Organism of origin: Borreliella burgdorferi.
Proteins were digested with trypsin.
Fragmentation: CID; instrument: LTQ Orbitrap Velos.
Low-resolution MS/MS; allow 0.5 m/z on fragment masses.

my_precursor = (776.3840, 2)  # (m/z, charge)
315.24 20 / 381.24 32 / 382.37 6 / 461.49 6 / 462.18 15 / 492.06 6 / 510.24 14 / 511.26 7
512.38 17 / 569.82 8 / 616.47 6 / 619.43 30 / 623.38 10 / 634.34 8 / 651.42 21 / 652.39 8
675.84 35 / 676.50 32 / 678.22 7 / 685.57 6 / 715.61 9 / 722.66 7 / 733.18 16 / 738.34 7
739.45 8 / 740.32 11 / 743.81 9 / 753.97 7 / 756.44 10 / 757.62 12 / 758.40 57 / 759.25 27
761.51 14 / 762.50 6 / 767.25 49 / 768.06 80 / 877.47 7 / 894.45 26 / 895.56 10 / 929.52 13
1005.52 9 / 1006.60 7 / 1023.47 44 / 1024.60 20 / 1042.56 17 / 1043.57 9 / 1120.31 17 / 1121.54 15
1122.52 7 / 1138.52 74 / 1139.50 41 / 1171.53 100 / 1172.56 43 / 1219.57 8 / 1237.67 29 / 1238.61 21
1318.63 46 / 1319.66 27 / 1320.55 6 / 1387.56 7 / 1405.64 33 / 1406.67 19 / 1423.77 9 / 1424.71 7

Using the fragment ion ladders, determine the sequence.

The neutral mass of the precursor (m/z 776.3840, 2+) is 1550.753 Da.

The y ions, taken from the C-terminus, build up from water plus a proton (19.018):
y? 381.24: +362.22 = a gap that this step does not resolve
y? 510.24: +129.00 = E
y? 623.38: +113.14 = L/I
y? 894.45: +271.07 = tentatively D + R, order unknown
y? 1023.47: +129.02 = E
y? 1138.52: +115.05 = D
y? 1237.67: +99.15 = V
From the last y ion up to MH+: 314.09 = tentatively K/Q + W, order unknown

Reading the b ions from the N-terminus, with a proton (1.007) as the start:
b? 315.24: +314.23 = tentatively K/Q + W, order unknown
b? 929.52: +614.28 = a gap that this step does not resolve
b? 1042.56: +113.04 = L/I
b? 1171.53: +128.97 = E
b? 1318.63: +147.10 = F
b? 1405.64: +87.01 = S
Last b ion to whole peptide (MH+, less water): 128.11 = K/Q

These steps get as far as <314.23>VDE<271.07>LEFS(K/Q), leaving the gaps open. Mass does not tell L from I, so L stands for either.

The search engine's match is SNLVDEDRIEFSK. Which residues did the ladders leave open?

Gap 314.23 -> SNL (314.159)
Gap 271.07 -> DR (271.128)
Its calculated mass is 1550.758 Da, and the precursor gives 1550.753.

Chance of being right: 99%
Interpreted peaks: 315.24 b3, 381.24 y3, 382.37 y3 isotope, 510.24 y4, 512.38 y8++, 569.82 y9++, 619.43 y10++, 623.38 y5, 675.84 y11++, 733.18 y12++, 761.51 y6-H2O, 762.50 y6-H2O isotope, 767.25 precursor-H2O++, 877.47 y7-NH3, 894.45 y7, 895.56 y7 isotope, 929.52 b8, 1005.52 y8-H2O, 1006.60 y8-H2O isotope, 1023.47 y8, 1024.60 y8 isotope, 1042.56 b9, 1043.57 b9 isotope, 1138.52 y9, 1139.50 y9 isotope, 1171.53 b10, 1172.56 b10 isotope, 1219.57 y10-H2O, 1237.67 y10, 1238.61 y10 isotope, 1318.63 b11, 1319.66 b11 isotope, 1387.56 b12-H2O, 1405.64 b12, 1406.67 b12 isotope